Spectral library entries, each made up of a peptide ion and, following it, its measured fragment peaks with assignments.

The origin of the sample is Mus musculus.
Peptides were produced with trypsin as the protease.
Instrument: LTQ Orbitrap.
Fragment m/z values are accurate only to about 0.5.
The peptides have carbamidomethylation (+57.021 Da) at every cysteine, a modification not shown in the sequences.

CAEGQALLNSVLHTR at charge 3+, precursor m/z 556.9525
204.03 / 8 (a2), 232.04 / 5 (b2), 276.45 / 5, 324.38 / 6, 327.59 / 5, 330.34 / 4, 356.88 / 5, 361.10 / 11 (b3)
403.39 / 6, 407.23 / 6, 413.52 / 8, 443.12 / 6, 450.93 / 7, 456.24 / 4, 460.90 / 7, 470.66 / 9 (y8 2+ or b9-H2O 2+)
478.33 / 5, 484.29 / 5, 497.64 / 9, 504.80 / 14, 508.27 / 7 (y4-H2O), 513.83 / 13 (b10-H2O 2+), 514.65 / 30, 517.99 / 4
519.01 / 4, 520.70 / 32, 525.31 / 6, 526.39 / 34 (y4), 527.22 / 6 (y4 M+1), 532.66 / 16, 534.16 / 17, 535.09 / 18
537.20 / 5, 538.39 / 38, 539.29 / 27, 540.39 / 20, 541.65 / 20, 542.45 / 8, 543.74 / 15, 545.06 / 42
545.86 / 14, 547.33 / 34, 547.99 / 39, 549.07 / 6, 550.82 / 6, 581.94 / 5, 599.45 / 5, 625.30 / 6 (y5)
626.45 / 5, 637.41 / 7, 655.10 / 31 (y12 2+), 675.31 / 4, 688.48 / 5, 702.01 / 8, 703.72 / 4, 710.38 / 9 (y13-H2O 2+)
710.98 / 12, 712.43 / 11 (y6), 713.56 / 5 (y6 M+1), 719.58 / 100 (y13 2+), 727.11 / 10, 754.90 / 8 (y14 2+), 826.63 / 9 (y7), 939.57 / 5 (y8)
Confidence: 99%